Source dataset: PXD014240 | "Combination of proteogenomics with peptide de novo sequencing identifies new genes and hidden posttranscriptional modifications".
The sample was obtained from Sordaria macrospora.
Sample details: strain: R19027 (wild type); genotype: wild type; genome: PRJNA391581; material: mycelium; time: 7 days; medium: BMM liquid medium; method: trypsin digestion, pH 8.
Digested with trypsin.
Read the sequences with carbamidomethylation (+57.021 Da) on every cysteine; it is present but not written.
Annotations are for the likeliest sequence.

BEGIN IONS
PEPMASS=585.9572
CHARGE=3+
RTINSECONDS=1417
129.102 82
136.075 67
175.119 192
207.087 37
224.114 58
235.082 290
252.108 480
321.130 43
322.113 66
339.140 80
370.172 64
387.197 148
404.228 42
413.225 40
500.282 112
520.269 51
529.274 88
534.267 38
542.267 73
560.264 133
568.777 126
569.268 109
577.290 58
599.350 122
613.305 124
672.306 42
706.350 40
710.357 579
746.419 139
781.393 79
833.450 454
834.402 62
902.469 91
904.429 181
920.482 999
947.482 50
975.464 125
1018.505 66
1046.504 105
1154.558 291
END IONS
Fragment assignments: y1+ +R (175.12), y3+ +TH (413.23), y4+ +E (542.27), y5+ +A (613.31), y6+ +P (710.36), y7+ +A (781.39), b8+ (904.43), b9+ +A (975.46), b10+ +A (1046.50), a10+ (1018.51), Y immonium (136.08)
Interpretation: YGPRPFDAAAPAETHR
How sure: fairly high
Lower-ranked matches: -
Modifications: none; Formula: C78H114N24O23; Monoisotopic mass: 1754.8489 Da; Intensity explained: 27%; Bond coverage: 7 of 15; Protein match: ARP5 protein (SMACR_00961, A0A8S8ZTG8); Organism: Sordaria macrospora; Order not shown by the fragments: Y1-A8, T14-H15
Probable second peptide in the scan: NHSSFVLPDR (2+, m/z 586.30): b2+ (252.11), b3+ (339.14), y3+ (387.20), y4+ (500.28), y5+ (599.35), b6+ (672.31), y6+ (746.42), y7+ (833.45), y8+ (920.48)